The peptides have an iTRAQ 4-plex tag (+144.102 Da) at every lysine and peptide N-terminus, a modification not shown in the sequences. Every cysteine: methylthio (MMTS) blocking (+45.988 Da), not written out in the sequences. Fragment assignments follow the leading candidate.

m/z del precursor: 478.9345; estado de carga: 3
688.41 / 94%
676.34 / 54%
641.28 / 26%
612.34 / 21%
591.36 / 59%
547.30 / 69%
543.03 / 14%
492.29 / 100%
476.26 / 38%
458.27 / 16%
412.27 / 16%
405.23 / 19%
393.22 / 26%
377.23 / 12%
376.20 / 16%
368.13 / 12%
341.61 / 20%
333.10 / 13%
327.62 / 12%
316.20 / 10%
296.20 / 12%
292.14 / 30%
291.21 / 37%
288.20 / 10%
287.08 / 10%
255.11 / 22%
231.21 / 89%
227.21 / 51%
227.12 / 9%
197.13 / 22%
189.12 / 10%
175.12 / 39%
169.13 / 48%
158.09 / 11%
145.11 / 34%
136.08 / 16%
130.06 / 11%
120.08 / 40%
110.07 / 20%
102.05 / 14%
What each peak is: 175.12 is y1+, 393.22 is y3+, 492.29 is y4+, 591.36 is y5+, 688.41 is y6+, 292.14 is b1+, 405.23 is b2+, 476.26 is b3+, 547.30 is b4+, 676.34 is b5+, 158.09 is y1-NH3+, 376.20 is y3-NH3+, 412.27 is b3-CH4SO+, 377.23 is a2+, 169.13 is internal PV-CO, 197.13 is internal PV, 296.20 is internal PVV, 102.05 is immonium E, 120.08 is immonium F, 145.11 is whole tag
Peptide candidates: {"M[Oxidation]IAAEAPVVFAR": 0.99}
Calculated monoisotopic mass: 1433.7823 Da
Precursor mass error: -0.4 ppm
Explained intensity: 64%
Bonds covered: 10 of 11
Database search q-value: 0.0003
Order not shown by the fragments: F10-A11

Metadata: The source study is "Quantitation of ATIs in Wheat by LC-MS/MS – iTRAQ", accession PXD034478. Organisms in this study: Triticum aestivum and Triticum turgidum subsp. durum. Recorded for this sample: material: wholemeal flour (grain); extract: total extractable protein (50% 1-propanol, Tris-HCl, DTT), tryptic peptides; itraq mix: control cultivar (114, 116) and ATI-silenced line (115, 117). The proteins were cleaved with trypsin. Measured on Q Exactive HF.